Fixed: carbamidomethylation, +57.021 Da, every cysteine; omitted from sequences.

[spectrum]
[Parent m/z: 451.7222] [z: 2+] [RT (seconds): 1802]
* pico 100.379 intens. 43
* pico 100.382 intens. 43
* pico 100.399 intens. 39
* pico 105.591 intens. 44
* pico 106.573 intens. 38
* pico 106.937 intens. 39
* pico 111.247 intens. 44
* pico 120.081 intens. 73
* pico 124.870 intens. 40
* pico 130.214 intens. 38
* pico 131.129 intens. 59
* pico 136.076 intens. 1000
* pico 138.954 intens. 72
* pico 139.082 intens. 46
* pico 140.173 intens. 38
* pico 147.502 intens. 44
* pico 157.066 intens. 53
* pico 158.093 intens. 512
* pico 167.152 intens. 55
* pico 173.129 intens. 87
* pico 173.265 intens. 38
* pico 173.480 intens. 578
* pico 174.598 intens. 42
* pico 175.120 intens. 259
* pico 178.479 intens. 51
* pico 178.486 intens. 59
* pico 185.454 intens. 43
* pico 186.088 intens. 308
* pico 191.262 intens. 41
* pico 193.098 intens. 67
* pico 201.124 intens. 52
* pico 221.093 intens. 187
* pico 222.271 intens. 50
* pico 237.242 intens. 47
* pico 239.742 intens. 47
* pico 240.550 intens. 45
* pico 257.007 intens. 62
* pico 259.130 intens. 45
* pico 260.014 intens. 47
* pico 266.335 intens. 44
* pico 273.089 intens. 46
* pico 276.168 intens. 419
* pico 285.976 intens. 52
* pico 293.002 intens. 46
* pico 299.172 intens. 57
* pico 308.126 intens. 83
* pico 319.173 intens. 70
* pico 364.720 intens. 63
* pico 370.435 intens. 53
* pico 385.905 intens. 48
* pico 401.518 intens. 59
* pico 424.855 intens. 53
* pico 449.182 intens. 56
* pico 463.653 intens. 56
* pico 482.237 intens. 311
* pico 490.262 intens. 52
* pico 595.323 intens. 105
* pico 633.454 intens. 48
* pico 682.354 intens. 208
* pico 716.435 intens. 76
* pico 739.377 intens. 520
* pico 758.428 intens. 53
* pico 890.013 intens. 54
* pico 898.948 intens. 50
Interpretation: YGSLYGSR [high, 99%]
Modifications: none
Molecular formula: C40H59N11O13
Intensity explained: 48%
Backbone bonds with an ion: 6 of 7
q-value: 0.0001
Protein's organism: Nitratidesulfovibrio vulgaris
Measured neutral mass: 901.430 Da
Residues the ladder does not order: G6-S7
Marked peaks:
- 136.076: Imm-Y
- 739.377: y(7)+
- 158.093: y(1)-NH3+
- 482.237: y(4)+
- 175.120: y(1)+
- 682.354: y(6)+
- 221.093: b(2)+
- 595.323: y(5)+
- 173.129: int SL-CO
- 308.126: b(3)+
- 319.173: y(3)+
- 193.098: a(2)+
- 201.124: int SL

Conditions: organism=Nitratidesulfovibrio vulgaris str. Hildenborough. Cell pellets freeze-thaw lysed, deoxycholate, DTT/IAA, in-solution trypsin digestion, BSA spike, C18 ziptip desalting; nanoLC C18 120-min gradient, Orbitrap Fusion positive mode, CID MS2 in ion trap, label-free. The sample: strain: Hildenborough DSM 644; material: whole cell pellet; treatment: no sulfamethoxazole; dose: 0 µM; medium: hydrogen, acetate, sulfate; time: day 31, late stationary phase; extract: tryptic digest of crude extract. Proteolysis: trypsin. Tandem mass spectra were obtained on Orbitrap Fusion by means of HCD fragmentation.